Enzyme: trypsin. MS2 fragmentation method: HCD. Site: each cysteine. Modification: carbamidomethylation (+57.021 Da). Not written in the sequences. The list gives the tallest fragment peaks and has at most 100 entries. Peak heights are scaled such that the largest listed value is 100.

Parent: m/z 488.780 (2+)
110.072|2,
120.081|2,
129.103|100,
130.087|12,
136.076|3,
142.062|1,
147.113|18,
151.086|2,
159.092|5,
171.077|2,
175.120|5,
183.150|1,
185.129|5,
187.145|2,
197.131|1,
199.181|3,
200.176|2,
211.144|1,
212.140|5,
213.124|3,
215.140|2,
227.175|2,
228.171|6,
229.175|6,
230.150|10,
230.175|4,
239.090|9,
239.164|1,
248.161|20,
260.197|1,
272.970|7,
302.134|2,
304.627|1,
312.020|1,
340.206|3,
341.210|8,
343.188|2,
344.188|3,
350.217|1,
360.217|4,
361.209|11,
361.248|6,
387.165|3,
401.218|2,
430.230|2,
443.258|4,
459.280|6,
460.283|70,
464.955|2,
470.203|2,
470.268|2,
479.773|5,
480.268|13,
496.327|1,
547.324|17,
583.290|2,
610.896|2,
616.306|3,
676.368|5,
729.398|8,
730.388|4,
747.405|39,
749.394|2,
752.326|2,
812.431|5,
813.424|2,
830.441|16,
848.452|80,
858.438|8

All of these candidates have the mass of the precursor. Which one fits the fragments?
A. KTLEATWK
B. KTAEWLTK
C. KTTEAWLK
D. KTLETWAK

Candidate B.

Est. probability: 99%
Matched peaks: y1-H2O at 129.103, y1-NH3 at 130.087, y1 at 147.113, imm(W) at 159.092, int(LT-CO) at 187.145, int(LT-H2O) at 197.131, b2-H2O at 212.140, b2-NH3 at 213.124, int(LT) at 215.140, b2 at 230.150, y2 at 248.161, int(TAE) at 302.134, y3 at 361.248, int(AEW) at 387.165, int(WLT) at 401.218, b4 at 430.230, p-H2O 2+ at 479.773, p-NH3 2+ at 480.268, y4 at 547.324, b5 at 616.306, y5 at 676.368, b6 at 729.398, y6 at 747.405, b7-H2O at 812.431, b7 at 830.441, y7 at 848.452